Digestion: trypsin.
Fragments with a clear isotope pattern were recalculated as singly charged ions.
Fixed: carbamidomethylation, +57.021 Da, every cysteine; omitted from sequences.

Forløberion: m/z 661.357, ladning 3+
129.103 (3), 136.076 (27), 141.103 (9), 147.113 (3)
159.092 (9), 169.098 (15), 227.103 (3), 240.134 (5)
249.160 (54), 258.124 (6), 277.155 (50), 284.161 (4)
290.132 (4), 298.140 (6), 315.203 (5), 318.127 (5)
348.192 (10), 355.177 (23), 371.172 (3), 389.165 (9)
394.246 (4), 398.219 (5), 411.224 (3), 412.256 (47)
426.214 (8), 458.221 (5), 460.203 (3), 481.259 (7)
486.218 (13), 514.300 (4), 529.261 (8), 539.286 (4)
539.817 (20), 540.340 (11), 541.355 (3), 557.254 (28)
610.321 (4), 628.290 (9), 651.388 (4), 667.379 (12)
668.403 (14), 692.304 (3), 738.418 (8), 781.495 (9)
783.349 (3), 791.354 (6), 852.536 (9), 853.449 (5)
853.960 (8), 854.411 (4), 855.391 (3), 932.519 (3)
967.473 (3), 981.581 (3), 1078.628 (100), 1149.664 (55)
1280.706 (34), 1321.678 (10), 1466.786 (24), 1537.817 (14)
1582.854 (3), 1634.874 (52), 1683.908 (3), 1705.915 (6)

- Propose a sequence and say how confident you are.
  LYAPAWMAPEALQKPPAK [very strong]

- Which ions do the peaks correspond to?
  y1+ at 147.113 | y3+ at 315.203 | y4+ at 412.256 | y7+ at 781.495 | y8+ at 852.536 | y9+ at 981.581 | y10+ at 1078.628 | y10++ at 539.817 | y11+ at 1149.664 | y12+ at 1280.706 | y13+ at 1466.786 | y14+ at 1537.817 | y15+ at 1634.874 | y16+ at 1705.915 | b2+ at 277.155 | b3+ at 348.192 | y1-H2O+ at 129.103 | y4-H2O+ at 394.246 | y6-NH3+ at 651.388 | a2+ at 249.160 | AP-CO internal at 141.103 | AP internal at 169.098 | PE internal at 227.103 | APA internal at 240.134 | AW internal at 258.124 | WM-CO internal at 290.132 | APE internal at 298.140 | WM internal at 318.127 | PAW internal at 355.177 | AWM internal at 389.165 | PEAL internal at 411.224 | APAW internal at 426.214 | AWMA internal at 460.203 | PAWM internal at 486.218 | PEALQ internal at 539.286 | PAWMA internal at 557.254 | PEALQK internal at 667.379 | Imm-Y at 136.076 | Imm-W at 159.092

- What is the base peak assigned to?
  Ion y10+ is the peak at m/z 1078.628: the last 10 residues (PEALQKPPAK), charge 1+.